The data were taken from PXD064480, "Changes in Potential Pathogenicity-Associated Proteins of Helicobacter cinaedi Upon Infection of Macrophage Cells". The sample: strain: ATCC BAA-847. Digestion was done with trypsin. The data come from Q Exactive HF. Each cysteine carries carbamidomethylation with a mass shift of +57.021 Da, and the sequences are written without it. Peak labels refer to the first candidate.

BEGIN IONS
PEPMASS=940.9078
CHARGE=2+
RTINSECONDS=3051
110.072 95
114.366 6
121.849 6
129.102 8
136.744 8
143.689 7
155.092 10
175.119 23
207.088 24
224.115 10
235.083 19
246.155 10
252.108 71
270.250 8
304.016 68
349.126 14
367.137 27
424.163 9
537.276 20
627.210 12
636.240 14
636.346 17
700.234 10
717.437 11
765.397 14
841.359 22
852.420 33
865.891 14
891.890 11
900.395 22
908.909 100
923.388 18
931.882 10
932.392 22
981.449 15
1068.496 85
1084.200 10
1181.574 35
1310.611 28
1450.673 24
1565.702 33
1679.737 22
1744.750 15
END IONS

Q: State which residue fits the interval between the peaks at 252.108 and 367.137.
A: The separation is 115.029, consistent with aspartate (D) at residue mass 115.027.

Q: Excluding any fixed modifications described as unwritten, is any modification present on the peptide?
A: Yes, the peptide carries oxidation on M5.

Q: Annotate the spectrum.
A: 175.119 [y1], 246.155 [y2], 537.276 [y4], 636.346 [y5], 765.397 [y6], 852.420 [y7], 981.449 [y8], 1068.496 [y9], 1181.574 [y10], 1310.611 [y11], 252.108 [b2], 367.137 [b3], 424.163 [b4], 700.234 [b6], 1450.673 [y13-CH4SO], 1565.702 [y14-CH4SO], 1679.737 [y15-CH4SO], 235.083 [b2-NH3], 349.126 [b3-H2O], 636.240 [b6-CH4SO], 224.115 [a2], 908.909 [precursor-CH4SO 2+], 932.392 [precursor-NH3 2+], 110.072 [immonium H]

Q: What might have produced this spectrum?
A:
#1 HNDGM[Oxidation]EISESEVYQAR, 0.99

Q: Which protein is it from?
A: Carbamoyl phosphate synthase large chain (carB, A0AAI8QGU9), residues 497 to 512.

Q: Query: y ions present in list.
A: y1, y2, y4, y5, y6, y7, y8, y9, y10 and y11.